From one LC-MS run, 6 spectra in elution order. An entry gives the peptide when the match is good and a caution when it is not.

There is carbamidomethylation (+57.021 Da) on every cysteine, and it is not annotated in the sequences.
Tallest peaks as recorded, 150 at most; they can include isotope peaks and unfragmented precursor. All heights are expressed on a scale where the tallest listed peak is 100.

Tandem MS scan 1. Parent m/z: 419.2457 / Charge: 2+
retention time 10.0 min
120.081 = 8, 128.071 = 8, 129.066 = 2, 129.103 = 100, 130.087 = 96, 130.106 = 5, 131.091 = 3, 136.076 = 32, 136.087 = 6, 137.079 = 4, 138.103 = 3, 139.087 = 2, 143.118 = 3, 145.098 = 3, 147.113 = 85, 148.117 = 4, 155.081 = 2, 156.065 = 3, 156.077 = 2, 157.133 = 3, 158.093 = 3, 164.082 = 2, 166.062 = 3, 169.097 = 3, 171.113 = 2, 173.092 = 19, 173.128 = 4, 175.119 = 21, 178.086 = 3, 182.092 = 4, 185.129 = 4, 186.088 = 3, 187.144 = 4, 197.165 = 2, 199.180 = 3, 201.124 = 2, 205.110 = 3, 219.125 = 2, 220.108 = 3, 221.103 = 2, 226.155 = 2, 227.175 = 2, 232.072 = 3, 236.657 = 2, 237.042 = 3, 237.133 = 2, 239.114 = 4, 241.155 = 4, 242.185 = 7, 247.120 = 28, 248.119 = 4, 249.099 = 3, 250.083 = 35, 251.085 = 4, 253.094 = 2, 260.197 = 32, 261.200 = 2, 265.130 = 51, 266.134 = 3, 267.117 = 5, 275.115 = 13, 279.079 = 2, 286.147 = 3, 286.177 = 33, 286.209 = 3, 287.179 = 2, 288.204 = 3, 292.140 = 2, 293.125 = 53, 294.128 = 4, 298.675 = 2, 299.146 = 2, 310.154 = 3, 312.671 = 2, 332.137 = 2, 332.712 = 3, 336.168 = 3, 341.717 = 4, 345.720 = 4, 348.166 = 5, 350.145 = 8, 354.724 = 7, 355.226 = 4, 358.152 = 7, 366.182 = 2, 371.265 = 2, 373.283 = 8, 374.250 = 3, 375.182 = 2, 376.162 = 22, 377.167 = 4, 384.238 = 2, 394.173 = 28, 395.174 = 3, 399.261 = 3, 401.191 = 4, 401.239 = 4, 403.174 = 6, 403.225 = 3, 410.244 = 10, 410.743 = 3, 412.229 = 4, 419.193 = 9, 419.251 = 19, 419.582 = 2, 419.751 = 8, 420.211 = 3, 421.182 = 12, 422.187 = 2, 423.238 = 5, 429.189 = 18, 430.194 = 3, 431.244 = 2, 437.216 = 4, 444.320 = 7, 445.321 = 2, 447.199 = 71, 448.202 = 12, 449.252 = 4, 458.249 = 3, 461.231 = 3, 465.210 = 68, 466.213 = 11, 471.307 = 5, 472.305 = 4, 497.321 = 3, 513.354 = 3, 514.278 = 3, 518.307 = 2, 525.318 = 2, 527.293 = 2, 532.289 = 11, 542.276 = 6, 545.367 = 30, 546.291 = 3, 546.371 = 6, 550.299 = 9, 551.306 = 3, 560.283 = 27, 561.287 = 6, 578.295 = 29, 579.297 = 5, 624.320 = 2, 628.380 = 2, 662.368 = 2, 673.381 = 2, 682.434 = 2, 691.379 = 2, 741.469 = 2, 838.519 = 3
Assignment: [Delta:H(2)C(2)]-EHTALLK (favoured)
Neutral mass: 836.477 Da
Peak assignments: 129.10 (y1-H2O); 130.09 (y1-NH3); 147.11 (y1); 447.20 (b4-H2O); 465.21 (b4); 293.13 (b2); 265.13 (a2); 286.18 (int TAL); 260.20 (y2); 545.37 (y5); 578.30 (b5); 394.17 (b3); 560.28 (b5-H2O); 376.16 (b3-H2O); 173.09 (int TA); 275.12 (b2-H2O); 448.20 (b4-H2O isotope); 466.21 (b4 isotope); 410.24 (precursor-H2O^2); 550.30 (a5); 373.28 (y3); 128.07 (a1); 242.19 (y2-H2O); 444.32 (y4); 561.29 (b5-H2O isotope); 546.37 (y5 isotope); 423.24 (int HTAL); 579.30 (b5 isotope); 130.11 (y1-H2O isotope); 185.13 (int AL); 294.13 (b2 isotope); 377.17 (b3-H2O isotope); 239.11 (int HT); 341.72 (y6^2); 437.22 (a4); 148.12 (y1 isotope); 395.17 (b3 isotope); 131.09 (y1-NH3 isotope); 199.18 (int LL-CO); 410.74 (precursor-H2O^2 isotope); 399.26 (int TALL); 145.10 (int TA-CO); 551.31 (a5 isotope); 157.13 (int AL-CO); 266.13 (a2 isotope); 156.07 (b1); 310.15 (int HTA); 332.71 (y6-H2O^2); 227.18 (int LL); 287.18 (int TAL isotope); 221.10 (int HT-H2O); 445.32 (y4 isotope); 155.08 (int TA-H2O); 261.20 (y2 isotope); 366.18 (a3); 292.14 (int HTA-H2O); 691.38 (b6)

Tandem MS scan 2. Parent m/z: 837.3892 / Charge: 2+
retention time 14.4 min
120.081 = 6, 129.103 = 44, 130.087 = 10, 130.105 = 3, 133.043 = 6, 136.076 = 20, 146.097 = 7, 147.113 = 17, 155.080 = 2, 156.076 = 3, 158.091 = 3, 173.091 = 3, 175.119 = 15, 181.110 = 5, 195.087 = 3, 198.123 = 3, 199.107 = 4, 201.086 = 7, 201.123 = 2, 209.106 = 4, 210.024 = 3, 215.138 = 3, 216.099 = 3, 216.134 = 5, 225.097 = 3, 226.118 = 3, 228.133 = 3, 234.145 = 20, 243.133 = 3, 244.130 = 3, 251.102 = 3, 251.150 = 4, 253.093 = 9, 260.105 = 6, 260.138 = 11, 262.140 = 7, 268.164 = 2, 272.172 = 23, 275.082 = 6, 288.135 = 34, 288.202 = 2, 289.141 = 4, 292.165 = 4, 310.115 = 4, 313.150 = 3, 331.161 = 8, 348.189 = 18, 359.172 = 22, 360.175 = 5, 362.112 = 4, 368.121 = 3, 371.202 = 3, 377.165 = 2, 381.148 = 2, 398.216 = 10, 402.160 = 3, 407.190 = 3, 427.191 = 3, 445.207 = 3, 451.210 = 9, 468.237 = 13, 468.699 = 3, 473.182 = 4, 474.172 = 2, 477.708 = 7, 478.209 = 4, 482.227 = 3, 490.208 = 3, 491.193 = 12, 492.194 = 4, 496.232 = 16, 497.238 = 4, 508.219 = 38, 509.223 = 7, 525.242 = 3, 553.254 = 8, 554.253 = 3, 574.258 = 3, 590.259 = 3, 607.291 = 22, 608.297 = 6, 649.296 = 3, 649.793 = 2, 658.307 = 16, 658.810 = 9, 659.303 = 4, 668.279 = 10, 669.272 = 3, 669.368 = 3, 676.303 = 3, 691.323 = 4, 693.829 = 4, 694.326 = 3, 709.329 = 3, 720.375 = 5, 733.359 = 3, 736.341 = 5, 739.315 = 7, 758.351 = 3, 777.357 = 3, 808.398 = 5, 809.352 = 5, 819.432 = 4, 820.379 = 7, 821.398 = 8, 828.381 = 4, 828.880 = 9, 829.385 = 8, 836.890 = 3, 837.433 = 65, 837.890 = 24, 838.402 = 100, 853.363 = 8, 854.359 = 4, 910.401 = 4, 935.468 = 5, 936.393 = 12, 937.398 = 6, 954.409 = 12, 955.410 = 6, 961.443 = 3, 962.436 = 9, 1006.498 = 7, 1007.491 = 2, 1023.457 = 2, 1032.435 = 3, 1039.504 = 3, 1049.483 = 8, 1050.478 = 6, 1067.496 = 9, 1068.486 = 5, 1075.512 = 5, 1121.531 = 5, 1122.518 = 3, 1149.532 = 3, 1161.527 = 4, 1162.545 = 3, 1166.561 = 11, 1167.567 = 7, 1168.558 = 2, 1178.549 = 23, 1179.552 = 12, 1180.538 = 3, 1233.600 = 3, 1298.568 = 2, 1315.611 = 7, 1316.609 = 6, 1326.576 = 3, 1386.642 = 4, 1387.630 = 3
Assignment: [Delta:H(2)C(2)]-FNAHGDANTIVCNSK (favoured)
Neutral mass: 1672.764 Da
Peak assignments: 129.10 (y1-H2O); 508.22 (y4); 288.14 (b2); 1178.55 (y11); 359.17 (b3); 607.29 (y5); 234.15 (y2); 348.19 (y3); 147.11 (y1); 496.23 (b4); 658.31 (y12^2); 468.24 (y8^2); 1179.55 (y11 isotope); 954.41 (b9); 936.39 (b9-H2O); 491.19 (y4-NH3); 1166.56 (b11); 260.14 (a2); 668.28 (b6); 130.09 (y1-NH3); 828.88 (precursor-NH3^2); 658.81 (y12^2 isotope); 1067.50 (b10); 1049.48 (b10-H2O); 553.25 (b5); 853.36 (b8); 331.16 (y3-NH3); 829.39 (precursor-NH3^2 isotope); 509.22 (y4 isotope); 146.10 (a1); 1315.61 (y12); 477.71 (b9^2); 739.32 (b7); 1006.50 (y9); 1167.57 (b11 isotope); 937.40 (b9-H2O isotope); 1316.61 (y12 isotope); 133.04 (imm(C(cam))); 1050.48 (b10-H2O isotope); 955.41 (b9 isotope); 120.08 (imm(F)); 260.11 (int VC); 275.08 (int CN); 608.30 (y5 isotope); 216.13 (y2-H2O); 181.11 (int AH-CO); 1121.53 (y10); 720.38 (y6); 360.18 (b3 isotope); 935.47 (y8); 362.11 (int CNS); 492.19 (y4-NH3 isotope); 209.11 (int AH); 478.21 (b9^2 isotope); 1161.53 (y11-NH3); 310.12 (int HGD); 497.24 (b4 isotope); 828.38 (precursor-H2O^2); 854.36 (b8 isotope); 289.14 (b2 isotope); 1386.64 (y13); 693.83 (y13^2); 216.10 (int NT); 195.09 (int HG); 525.24 (b10-H2O^2); 1039.50 (a10); 468.70 (b9-H2O^2); 402.16 (int DANT); 130.11 (y1-H2O isotope); 590.26 (y5-NH3); 554.25 (b5 isotope); 649.30 (y12-H2O^2); 215.14 (int TI); 694.33 (y13^2 isotope); 490.21 (y4-H2O); 1149.53 (b11-NH3); 649.79 (y12-H2O^2 isotope); 1298.57 (y12-NH3)

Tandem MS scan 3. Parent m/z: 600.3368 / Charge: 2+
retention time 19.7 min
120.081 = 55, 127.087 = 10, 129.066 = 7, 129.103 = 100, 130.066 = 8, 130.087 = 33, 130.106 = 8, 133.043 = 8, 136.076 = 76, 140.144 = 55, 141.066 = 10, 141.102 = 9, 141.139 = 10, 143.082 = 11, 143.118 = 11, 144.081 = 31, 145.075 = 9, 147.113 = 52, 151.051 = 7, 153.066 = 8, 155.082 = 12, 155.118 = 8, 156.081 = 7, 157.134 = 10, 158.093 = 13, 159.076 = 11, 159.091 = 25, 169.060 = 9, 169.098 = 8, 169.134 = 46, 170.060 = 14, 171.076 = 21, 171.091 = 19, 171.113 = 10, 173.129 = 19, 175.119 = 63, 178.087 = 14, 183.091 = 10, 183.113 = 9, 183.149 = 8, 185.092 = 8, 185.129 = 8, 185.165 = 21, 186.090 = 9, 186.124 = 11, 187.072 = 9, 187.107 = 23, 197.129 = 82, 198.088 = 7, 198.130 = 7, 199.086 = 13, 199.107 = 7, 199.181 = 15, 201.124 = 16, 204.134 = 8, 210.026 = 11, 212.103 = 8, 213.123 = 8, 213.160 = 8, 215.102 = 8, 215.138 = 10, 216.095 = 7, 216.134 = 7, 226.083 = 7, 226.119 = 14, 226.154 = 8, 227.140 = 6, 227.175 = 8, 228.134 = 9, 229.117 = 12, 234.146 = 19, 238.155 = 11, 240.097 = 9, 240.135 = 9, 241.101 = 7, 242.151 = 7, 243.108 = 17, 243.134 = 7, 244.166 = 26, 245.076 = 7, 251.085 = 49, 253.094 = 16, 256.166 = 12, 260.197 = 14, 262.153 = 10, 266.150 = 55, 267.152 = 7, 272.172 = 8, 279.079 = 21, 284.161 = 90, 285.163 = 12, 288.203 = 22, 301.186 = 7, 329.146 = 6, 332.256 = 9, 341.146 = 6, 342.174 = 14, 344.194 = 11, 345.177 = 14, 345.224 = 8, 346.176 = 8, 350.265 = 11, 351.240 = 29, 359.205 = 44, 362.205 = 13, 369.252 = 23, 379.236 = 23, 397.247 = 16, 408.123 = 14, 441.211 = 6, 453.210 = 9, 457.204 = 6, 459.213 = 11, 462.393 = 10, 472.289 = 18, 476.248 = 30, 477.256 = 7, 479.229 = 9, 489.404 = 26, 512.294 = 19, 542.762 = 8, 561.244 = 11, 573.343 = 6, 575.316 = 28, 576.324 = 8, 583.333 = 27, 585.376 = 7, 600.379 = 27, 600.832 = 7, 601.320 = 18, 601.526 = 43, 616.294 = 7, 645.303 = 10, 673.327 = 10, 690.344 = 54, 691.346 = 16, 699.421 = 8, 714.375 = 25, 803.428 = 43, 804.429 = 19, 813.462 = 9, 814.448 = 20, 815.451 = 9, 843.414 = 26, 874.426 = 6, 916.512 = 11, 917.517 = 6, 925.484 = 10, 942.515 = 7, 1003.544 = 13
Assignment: [Delta:H(2)C(2)]-IGSLIDVNQSK (probable)
Precursor error: +2.7 ppm; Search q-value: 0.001; Neutral mass: 1198.659 Da; Residues the ladder does not order: I1-G2
Peak assignments: 129.10 (y1-H2O); 284.16 (b3); 197.13 (b2); 266.15 (b3-H2O); 690.34 (y6); 147.11 (y1); 169.13 (a2); 803.43 (y7); 130.09 (y1-NH3); 476.25 (y4); 575.32 (y5); 369.25 (a4); 379.24 (b4-H2O); 234.15 (y2); 804.43 (y7 isotope); 691.35 (y6 isotope); 397.25 (b4); 345.18 (y3-NH3); 1003.54 (y9); 362.21 (y3); 256.17 (a3); 285.16 (b3 isotope); 916.51 (y8); 344.19 (y3-H2O); 576.32 (y5 isotope); 130.11 (y1-H2O isotope); 267.15 (b3-H2O isotope); 216.13 (y2-H2O); 477.26 (y4 isotope); 198.13 (b2 isotope); 329.15 (int DVN); 917.52 (y8 isotope); 457.20 (int DVNQ)

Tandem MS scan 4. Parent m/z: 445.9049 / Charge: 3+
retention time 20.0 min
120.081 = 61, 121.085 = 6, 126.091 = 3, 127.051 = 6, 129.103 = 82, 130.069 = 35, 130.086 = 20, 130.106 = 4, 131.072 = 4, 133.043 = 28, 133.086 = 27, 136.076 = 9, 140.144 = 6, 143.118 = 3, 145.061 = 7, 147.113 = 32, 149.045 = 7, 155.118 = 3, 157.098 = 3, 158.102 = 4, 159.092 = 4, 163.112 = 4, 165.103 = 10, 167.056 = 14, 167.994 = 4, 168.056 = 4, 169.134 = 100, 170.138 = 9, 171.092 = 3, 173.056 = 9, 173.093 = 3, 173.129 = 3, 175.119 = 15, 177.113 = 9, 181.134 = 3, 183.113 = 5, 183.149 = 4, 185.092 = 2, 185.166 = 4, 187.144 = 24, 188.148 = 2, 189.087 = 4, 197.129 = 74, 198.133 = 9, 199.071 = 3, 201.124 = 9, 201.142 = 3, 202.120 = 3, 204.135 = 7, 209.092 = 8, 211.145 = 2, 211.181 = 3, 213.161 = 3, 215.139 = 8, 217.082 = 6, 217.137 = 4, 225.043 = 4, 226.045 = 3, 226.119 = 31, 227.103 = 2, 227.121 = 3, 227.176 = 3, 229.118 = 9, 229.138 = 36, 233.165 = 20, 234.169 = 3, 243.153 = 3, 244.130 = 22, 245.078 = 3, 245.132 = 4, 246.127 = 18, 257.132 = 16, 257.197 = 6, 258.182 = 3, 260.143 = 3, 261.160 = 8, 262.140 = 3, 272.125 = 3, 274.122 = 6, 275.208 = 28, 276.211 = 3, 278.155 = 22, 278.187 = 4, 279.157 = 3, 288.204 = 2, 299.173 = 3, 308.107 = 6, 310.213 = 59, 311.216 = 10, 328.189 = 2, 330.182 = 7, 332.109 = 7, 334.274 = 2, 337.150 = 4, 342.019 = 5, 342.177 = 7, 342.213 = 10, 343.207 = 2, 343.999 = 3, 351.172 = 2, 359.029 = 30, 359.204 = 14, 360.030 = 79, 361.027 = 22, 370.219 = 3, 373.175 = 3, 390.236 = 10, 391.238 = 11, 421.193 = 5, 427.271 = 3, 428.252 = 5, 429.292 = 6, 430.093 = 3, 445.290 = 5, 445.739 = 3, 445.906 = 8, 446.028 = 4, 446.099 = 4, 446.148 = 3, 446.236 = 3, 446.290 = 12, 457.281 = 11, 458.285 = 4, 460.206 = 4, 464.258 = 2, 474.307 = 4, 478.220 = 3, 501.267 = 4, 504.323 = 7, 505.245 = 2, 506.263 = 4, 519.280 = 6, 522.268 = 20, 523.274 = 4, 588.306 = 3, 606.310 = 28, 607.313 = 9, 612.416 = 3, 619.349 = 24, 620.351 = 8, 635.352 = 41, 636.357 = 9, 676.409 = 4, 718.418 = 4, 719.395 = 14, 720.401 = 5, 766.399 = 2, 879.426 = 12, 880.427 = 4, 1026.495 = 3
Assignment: [Delta:H(2)C(2)]-AVLFCLSEDKK (probable)
Precursor error: +1.8 ppm; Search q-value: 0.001; Source protein: Cofilin-1 (CFL1, P23528); Residues: 35-45; Neutral mass: 1334.693 Da; Residues the ladder does not order: A1-V2
Peak assignments: 169.13 (a2); 129.10 (y1-H2O); 197.13 (b2); 120.08 (imm(F)); 310.21 (b3); 147.11 (y1); 275.21 (y2); 133.04 (imm(C(cam))); 606.31 (y5); 130.09 (y1-NH3); 719.40 (y6); 879.43 (y7); 457.28 (b4); 390.24 (y3); 311.22 (b3 isotope); 170.14 (a2 isotope); 607.31 (y5 isotope); 198.13 (b2 isotope); 445.91 (precursor^3); 332.11 (int SED); 257.20 (y2-H2O); 519.28 (y4); 121.09 (imm(F) isotope); 421.19 (int LFC); 720.40 (y6 isotope); 880.43 (y7 isotope); 458.29 (b4 isotope); 501.27 (y4-H2O); 460.21 (int SEDK); 130.11 (y1-H2O isotope); 1026.50 (y8); 276.21 (y2 isotope); 260.14 (y4^2); 258.18 (y2-NH3); 588.31 (y5-H2O); 373.18 (int EDK)

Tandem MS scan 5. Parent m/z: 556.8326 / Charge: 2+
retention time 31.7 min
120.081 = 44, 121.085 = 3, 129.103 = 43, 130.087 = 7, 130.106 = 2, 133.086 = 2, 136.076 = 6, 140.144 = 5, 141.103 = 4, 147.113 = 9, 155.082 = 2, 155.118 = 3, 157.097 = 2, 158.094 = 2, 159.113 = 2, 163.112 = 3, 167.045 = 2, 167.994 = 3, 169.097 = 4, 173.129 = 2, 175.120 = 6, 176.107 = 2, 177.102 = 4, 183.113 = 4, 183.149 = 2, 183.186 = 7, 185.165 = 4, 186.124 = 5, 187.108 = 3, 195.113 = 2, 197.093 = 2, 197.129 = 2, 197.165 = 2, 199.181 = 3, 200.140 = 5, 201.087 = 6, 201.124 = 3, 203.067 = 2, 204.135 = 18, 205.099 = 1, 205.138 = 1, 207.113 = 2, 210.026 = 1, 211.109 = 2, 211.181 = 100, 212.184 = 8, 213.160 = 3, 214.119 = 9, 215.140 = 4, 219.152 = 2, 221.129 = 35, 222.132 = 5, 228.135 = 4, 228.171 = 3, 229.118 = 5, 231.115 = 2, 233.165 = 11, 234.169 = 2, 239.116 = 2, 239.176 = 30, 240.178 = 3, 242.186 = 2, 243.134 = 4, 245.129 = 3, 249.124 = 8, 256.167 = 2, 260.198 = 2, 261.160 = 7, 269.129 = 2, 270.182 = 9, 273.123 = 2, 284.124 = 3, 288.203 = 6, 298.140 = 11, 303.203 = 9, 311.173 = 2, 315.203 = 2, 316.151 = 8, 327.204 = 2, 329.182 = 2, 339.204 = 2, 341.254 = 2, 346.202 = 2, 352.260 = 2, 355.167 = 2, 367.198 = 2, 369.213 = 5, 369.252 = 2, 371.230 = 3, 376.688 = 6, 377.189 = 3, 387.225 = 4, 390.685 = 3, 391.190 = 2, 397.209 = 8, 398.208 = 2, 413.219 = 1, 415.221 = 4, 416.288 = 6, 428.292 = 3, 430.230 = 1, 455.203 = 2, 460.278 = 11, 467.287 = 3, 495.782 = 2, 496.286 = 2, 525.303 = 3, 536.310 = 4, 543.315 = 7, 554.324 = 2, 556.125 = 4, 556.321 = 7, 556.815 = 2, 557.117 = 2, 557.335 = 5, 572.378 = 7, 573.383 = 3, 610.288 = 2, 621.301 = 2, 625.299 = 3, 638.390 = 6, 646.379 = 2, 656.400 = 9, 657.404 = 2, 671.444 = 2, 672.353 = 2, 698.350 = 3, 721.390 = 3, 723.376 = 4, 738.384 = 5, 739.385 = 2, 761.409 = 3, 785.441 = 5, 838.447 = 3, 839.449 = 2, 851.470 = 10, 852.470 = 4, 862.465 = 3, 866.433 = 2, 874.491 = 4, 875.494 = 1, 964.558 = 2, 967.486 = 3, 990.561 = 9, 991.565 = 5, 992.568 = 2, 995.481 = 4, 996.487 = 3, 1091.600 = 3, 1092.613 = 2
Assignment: [Delta:H(2)C(2)]-LVLDSVKLEA (uncertain)
Neutral mass: 1111.651 Da
Peak assignments: 211.18 (a2); 239.18 (b2); 298.14 (int LDS-H2O); 460.28 (y4); 316.15 (int LDS); 212.18 (a2 isotope); 201.09 (y2-H2O); 874.49 (y8); 415.22 (int VLDS); 536.31 (b5-H2O); 761.41 (y7); 467.29 (b4); 240.18 (b2 isotope); 371.23 (int KLE); 341.25 (int VKL); 646.38 (y6); 352.26 (b3); 315.20 (int SVK); 554.32 (b5); 430.23 (int DSVK); 875.49 (y8 isotope)

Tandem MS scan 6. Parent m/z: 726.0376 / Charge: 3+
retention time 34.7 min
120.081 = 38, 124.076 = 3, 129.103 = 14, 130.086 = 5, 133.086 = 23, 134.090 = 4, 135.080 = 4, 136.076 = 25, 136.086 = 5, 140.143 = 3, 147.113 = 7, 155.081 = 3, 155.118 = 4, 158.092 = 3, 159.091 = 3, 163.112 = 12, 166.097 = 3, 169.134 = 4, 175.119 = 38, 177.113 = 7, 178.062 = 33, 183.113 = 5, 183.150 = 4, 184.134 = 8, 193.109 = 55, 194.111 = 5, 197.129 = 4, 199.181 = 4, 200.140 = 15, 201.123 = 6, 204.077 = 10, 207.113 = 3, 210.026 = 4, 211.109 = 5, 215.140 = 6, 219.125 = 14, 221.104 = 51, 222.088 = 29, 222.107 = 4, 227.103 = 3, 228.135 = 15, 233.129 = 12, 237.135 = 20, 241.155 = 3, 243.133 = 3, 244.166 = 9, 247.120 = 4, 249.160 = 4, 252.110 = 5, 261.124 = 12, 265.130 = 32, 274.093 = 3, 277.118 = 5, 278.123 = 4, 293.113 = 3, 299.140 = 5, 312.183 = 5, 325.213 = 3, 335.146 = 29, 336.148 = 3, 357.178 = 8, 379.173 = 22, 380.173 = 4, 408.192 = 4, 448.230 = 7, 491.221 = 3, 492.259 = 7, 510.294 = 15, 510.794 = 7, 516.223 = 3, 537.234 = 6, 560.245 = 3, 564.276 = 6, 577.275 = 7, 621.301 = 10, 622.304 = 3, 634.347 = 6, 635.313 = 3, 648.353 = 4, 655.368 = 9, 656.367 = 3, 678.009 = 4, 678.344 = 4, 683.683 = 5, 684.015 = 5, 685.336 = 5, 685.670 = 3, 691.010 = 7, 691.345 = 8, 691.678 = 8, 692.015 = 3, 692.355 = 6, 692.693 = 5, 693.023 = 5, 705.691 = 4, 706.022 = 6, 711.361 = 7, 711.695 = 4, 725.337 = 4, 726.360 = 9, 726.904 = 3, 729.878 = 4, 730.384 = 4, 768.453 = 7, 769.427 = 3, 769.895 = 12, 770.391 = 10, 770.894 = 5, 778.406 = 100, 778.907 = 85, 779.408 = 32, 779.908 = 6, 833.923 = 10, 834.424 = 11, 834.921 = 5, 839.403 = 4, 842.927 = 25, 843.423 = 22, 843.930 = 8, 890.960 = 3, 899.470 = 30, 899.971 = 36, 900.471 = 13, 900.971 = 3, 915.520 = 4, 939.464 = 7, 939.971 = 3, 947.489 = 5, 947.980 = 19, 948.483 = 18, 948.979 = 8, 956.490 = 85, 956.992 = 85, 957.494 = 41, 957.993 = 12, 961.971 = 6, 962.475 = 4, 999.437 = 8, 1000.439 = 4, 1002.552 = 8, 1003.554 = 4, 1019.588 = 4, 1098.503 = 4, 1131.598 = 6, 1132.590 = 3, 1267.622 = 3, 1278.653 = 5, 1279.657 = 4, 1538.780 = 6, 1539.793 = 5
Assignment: [Delta:H(2)C(2)]-THNLEPYFESFINNLRR (favoured)
Neutral mass: 2175.091 Da
Peak assignments: 778.41 (y12^2); 956.49 (y15^2); 956.99 (y15^2 isotope); 778.91 (y12^2 isotope); 957.49 (y15^2 2nd isotope); 120.08 (imm(F)); 175.12 (y1); 899.97 (y14^2 isotope); 779.41 (y12^2 2nd isotope); 265.13 (b2); 899.47 (y14^2); 842.93 (y13^2); 136.08 (imm(Y)); 843.42 (y13^2 isotope); 379.17 (b3); 237.14 (a2); 947.98 (y15-NH3^2); 948.48 (y15-NH3^2 isotope); 200.14 (int NL-CO); 228.14 (int NL); 510.29 (y8^2); 900.47 (y14^2 2nd isotope); 957.99 (y15^2 3rd isotope); 233.13 (int PY-CO); 261.12 (int PY); 769.90 (y12-NH3^2); 834.42 (y13-H2O^2 isotope); 833.92 (y13-H2O^2); 621.30 (b5); 770.39 (y12-NH3^2 isotope); 655.37 (y5-NH3); 948.98 (y15-NH3^2 2nd isotope); 357.18 (int NLE); 843.93 (y13^2 2nd isotope); 1002.55 (y8-NH3); 510.79 (y8^2 isotope); 492.26 (b4); 768.45 (y6-NH3); 215.14 (int LE-CO); 1131.60 (y9-NH3); 779.91 (y12^2 3rd isotope); 1538.78 (y12-NH3); 537.23 (int EPYF); 252.11 (int HN); 684.02 (y16^3 isotope); 834.92 (y13-H2O^2 2nd isotope); 683.68 (y16^3); 277.12 (int FE); 947.49 (y15-H2O^2); 1278.65 (y10-NH3); 770.89 (y12-NH3^2 2nd isotope); 1539.79 (y12-NH3 isotope); 729.88 (y11^2); 915.52 (y7-NH3); 648.35 (y10^2); 1279.66 (y10-NH3 isotope); 730.38 (y11^2 isotope); 1003.55 (y8-NH3 isotope); 247.12 (b2-H2O); 408.19 (int PYF); 380.17 (b3 isotope); 227.10 (int EP); 158.09 (y1-NH3); 243.13 (int LE); 900.97 (y14^2 3rd isotope); 622.30 (b5 isotope); 656.37 (y5-NH3 isotope); 890.96 (y14-NH3^2)

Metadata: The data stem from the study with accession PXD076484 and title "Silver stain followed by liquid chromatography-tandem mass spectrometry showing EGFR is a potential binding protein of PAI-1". Derived from Homo sapiens. The sample: strain: Panc-1; material: pancreatic ductal adenocarcinoma cells; treatment: pull-down with bait Flag-PAI-1; extract: anti-Flag immunoprecipitate. The protease used was trypsin. Spectra were recorded on Q Exactive Plus using HCD fragmentation.